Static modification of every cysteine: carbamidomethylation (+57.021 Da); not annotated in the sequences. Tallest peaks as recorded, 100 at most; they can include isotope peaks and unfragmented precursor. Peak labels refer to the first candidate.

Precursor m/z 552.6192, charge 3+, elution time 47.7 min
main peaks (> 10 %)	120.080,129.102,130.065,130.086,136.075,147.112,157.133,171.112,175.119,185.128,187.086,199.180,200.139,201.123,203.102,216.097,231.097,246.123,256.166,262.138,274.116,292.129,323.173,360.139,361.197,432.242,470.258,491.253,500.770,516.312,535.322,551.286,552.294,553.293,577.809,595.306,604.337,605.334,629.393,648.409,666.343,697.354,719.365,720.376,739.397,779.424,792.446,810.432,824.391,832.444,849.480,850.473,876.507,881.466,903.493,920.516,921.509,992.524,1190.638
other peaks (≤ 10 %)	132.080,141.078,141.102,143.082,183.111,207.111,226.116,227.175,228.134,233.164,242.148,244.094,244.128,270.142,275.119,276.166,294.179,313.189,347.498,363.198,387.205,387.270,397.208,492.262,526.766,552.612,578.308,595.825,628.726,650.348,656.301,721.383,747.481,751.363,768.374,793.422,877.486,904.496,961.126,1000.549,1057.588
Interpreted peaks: 175.119 -> y1+ | 276.166 -> y2+ | 363.198 -> y3+ | 491.253 -> y4+ | 604.337 -> y5+ | 719.365 -> y6+ | 832.444 -> y7+ | 903.493 -> y8+ | 1000.549 -> y9+ | 500.770 -> y9++ | 577.809 -> y11++ | 274.116 -> b2+ | 387.205 -> b3+ | 656.301 -> b6+ | 824.391 -> b8+ | 246.123 -> a2+ | 552.612 -> prec+++ | 275.119 -> b2+ isotope | 578.308 -> y11++ isotope | 904.496 -> y8+ isotope
Call: SWIDPGPAIDIQSTR (99%)
Formula: C73H114N20O24
Cleavages seen: 12 of 14
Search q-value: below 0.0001
Organism: Caenorhabditis elegans
Measured neutral mass: 1654.836 Da

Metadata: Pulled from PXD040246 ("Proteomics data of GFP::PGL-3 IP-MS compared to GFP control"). Origin (species): Caenorhabditis elegans. Recorded for this sample: material: embryos; treatment: heat stress (26 °C); extract: GFP-Trap immunoprecipitation. The protease used was trypsin. Instrument: Orbitrap Exploris 480 (fragmentation by HCD).